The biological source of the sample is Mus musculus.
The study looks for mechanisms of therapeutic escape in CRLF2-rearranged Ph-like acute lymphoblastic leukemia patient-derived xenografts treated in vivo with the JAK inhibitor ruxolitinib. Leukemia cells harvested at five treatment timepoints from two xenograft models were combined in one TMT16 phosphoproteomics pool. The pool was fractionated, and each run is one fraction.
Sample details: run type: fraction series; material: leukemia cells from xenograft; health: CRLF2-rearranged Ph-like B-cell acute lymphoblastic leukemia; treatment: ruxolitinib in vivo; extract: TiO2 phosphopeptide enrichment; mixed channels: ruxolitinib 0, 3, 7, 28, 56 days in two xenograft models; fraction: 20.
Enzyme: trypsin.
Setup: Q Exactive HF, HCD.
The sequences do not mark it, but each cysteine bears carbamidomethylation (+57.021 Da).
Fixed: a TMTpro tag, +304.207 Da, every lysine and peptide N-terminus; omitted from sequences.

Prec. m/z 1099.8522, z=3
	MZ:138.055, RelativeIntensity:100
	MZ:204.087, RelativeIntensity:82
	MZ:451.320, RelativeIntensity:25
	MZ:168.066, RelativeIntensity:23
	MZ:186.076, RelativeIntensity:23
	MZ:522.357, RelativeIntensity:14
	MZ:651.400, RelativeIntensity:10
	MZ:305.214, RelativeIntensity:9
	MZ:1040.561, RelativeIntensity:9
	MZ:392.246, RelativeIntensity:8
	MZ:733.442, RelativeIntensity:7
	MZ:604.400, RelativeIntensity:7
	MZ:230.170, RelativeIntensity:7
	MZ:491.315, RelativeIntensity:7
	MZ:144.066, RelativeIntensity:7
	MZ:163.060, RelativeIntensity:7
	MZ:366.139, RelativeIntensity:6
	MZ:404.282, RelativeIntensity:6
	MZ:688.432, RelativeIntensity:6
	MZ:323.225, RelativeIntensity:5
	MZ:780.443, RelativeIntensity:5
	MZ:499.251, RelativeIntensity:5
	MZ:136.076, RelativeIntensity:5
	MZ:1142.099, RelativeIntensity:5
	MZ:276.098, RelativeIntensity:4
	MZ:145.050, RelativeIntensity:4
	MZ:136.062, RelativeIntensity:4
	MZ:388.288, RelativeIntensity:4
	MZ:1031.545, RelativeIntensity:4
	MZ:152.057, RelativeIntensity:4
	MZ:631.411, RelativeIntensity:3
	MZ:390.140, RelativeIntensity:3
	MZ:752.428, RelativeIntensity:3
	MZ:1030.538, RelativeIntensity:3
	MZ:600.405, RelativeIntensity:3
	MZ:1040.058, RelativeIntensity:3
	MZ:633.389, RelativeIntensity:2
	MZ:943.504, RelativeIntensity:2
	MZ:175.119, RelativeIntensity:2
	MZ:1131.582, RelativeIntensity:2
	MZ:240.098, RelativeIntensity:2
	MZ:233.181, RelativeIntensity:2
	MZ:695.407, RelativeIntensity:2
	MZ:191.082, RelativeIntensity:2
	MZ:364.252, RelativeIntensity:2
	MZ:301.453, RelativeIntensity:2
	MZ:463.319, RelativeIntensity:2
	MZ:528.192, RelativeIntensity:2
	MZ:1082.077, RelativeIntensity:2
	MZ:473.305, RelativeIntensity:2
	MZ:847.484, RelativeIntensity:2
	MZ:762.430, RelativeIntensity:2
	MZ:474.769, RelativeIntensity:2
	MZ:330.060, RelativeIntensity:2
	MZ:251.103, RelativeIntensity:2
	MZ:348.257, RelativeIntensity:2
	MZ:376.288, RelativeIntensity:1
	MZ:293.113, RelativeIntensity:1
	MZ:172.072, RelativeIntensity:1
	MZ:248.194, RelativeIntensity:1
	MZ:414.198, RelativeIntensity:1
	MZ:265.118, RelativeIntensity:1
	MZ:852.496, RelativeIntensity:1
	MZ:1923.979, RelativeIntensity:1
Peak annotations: no ion series assigned
Assignment: unidentified
Precursor neutral mass: 3296.535 Da